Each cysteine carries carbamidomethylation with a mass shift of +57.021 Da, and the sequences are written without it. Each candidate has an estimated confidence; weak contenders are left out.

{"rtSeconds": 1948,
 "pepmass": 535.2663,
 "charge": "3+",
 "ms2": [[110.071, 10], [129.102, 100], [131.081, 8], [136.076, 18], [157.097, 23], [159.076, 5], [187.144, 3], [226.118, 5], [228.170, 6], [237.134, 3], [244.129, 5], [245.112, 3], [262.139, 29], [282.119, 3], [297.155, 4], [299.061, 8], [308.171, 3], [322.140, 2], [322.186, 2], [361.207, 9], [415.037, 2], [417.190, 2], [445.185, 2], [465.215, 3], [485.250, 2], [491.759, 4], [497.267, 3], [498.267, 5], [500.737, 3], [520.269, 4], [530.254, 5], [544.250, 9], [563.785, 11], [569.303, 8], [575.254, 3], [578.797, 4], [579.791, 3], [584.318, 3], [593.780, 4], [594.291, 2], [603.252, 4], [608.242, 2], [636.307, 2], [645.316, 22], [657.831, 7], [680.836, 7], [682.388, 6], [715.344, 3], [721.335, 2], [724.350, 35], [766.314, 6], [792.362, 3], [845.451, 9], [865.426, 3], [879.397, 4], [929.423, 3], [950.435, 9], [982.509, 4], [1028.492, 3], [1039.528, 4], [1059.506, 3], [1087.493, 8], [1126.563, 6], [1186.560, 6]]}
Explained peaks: 262.139 -> y2 +KD | 361.207 -> y3 +V | 498.267 -> y4 +H | 569.303 -> y5 +A | 682.388 -> y6 +I | 845.451 -> y7 +Y | 982.509 -> y8 +H | 491.759 -> y8^2+ | 1039.528 -> y9 +G | 520.269 -> y9^2+ | 1126.563 -> y10 +S | 563.785 -> y10^2+ | 645.316 -> y11^2+ +Y | 680.836 -> y12^2+ +A | 724.350 -> y13^2+ +S | 157.097 -> b2 +GV | 244.129 -> b3 +S | 245.112 -> y2-17 | 636.307 -> y11-18^2+ | 715.344 -> y13-18^2+ | 226.118 -> b3-18 | 297.155 -> b4-18 | 129.102 -> a2 | 131.081 -> internal SA-28 | 159.076 -> internal SA | 228.170 -> internal VK | 237.134 -> internal HV | 282.119 -> internal SGH | 308.171 -> internal AHV | 322.140 -> internal SAY | 322.186 -> internal IAH | 445.185 -> internal YSGH | 485.250 -> internal HYIA | 110.071 -> imm. H | 136.076 -> imm. Y
Proposed peptides:
1. GVSAYSGHYIAHVKD 0.99
Chemical formula: C72H106N20O22
Calculated monoisotopic mass: 1602.7791 Da
Matched intensity: 76%
Bond coverage: 12 of 14
From protein: Ubiquitin carboxyl-terminal hydrolase 48 (USP48, Q86UV5)
Taxon: Homo sapiens
Order not fixed by the main ion series: G1-V2, K14-D15

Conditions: Species of origin: Homo sapiens. Ion dissociation was performed by HCD.